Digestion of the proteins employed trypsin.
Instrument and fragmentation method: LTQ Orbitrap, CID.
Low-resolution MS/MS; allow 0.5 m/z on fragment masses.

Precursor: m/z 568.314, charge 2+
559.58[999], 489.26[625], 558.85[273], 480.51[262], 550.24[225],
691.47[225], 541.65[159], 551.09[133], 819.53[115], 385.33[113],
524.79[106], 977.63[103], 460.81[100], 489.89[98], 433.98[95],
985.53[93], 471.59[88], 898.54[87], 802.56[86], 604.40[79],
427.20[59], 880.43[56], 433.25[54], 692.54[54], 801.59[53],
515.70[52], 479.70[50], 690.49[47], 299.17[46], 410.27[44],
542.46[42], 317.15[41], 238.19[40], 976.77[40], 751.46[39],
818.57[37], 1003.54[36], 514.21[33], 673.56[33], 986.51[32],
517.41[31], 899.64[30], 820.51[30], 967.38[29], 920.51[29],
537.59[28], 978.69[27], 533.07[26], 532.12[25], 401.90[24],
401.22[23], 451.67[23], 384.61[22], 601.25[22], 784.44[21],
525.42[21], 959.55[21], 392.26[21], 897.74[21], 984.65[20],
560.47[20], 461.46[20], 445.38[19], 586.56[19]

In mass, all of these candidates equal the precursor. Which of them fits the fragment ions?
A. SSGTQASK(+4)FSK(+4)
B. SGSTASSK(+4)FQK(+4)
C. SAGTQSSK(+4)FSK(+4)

C.

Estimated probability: 99%
Assigned peaks: y2 at 238.19, b4-H2O at 299.17, b4 at 317.15, y3 at 385.33, y7++ at 410.27, b5-H2O at 427.20, b5 at 445.38, y8++ at 460.81, y9-H2O++ at 480.51, y9++ at 489.26, b6-H2O at 514.21, y4 at 517.41, y10++ at 524.79, parent-H2O++ at 559.58, b7-H2O at 601.25, y5 at 604.40, y6 at 691.47, y6 M+1 at 692.54, b8 at 751.46, y7-H2O at 801.59, y7-NH3 at 802.56, y7 at 819.53, y7 M+1 at 820.51, b9-H2O at 880.43, b9 at 898.54, b9 M+1 at 899.64, y8 at 920.51, y9-H2O at 959.55, y9 at 977.63, y9 M+1 at 978.69, b10 at 985.53, b10 M+1 at 986.51